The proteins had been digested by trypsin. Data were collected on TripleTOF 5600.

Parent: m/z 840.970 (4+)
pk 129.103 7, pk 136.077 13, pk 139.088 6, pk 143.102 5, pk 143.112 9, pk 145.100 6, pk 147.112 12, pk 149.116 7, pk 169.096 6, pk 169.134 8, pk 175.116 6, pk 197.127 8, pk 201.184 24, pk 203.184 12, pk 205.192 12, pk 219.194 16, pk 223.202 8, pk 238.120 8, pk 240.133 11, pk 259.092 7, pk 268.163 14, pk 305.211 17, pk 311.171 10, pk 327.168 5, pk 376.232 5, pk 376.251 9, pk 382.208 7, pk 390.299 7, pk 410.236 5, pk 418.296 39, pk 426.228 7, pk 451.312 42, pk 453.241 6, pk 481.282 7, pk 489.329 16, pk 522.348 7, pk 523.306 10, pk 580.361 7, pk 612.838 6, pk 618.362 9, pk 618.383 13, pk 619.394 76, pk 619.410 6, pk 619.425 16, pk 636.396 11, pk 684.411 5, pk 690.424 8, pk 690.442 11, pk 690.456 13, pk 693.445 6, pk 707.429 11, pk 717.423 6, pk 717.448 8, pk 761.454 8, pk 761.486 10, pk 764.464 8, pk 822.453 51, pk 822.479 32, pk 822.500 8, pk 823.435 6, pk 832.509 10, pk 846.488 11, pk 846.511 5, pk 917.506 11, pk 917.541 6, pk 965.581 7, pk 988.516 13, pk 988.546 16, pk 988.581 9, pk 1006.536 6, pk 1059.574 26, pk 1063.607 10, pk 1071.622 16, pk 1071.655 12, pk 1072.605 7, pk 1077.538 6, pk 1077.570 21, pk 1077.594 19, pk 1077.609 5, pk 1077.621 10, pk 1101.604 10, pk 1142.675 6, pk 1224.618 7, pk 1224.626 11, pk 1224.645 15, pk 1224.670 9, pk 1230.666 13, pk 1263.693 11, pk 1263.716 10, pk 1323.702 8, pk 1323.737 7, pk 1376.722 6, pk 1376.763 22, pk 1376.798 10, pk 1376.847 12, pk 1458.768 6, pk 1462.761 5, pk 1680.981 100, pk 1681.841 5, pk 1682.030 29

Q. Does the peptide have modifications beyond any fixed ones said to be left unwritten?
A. Yes - an iTRAQ 8-plex tag on the N-terminus and an iTRAQ 8-plex tag on K31.

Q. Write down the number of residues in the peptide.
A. 31 residues long.

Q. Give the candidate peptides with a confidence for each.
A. [+304.2054]-AFLADPSAFVAAAPVAAATTAAPAAAAAPAK[+304.2054] (99%)

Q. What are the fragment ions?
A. y1 at 451.312, b5 at 822.479, b8-H2O at 1059.574, b11-H2O at 1376.763, b8 at 1077.594, cleaved tag at 305.211, b7-H2O at 988.546, b9 at 1224.645, APV internal at 268.163, b3-H2O at 618.383, y9 at 1071.655, AAP internal at 240.133, b4 at 707.429, b3 at 636.396, y4 at 690.442, y6 at 832.509, AAAP internal at 311.171, y5 at 761.486, b2 at 523.306, b1 at 376.251, y2 at 522.348, b10 at 1323.737, PAAAA internal at 382.208, b7 at 1006.536, y3 at 619.410, PAAAAA internal at 453.241, y10 at 1142.675, PVAAA internal at 410.236

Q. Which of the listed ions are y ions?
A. y1, y2, y3, y4, y5, y6, y9 and y10.

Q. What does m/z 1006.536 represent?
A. The peak at m/z 1006.536 belongs to b7, i.e. the first 7 residues (AFLADPS), charge 1+.

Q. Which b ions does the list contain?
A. b1, b2, b3, b4, b5, b7, b8, b9 and b10.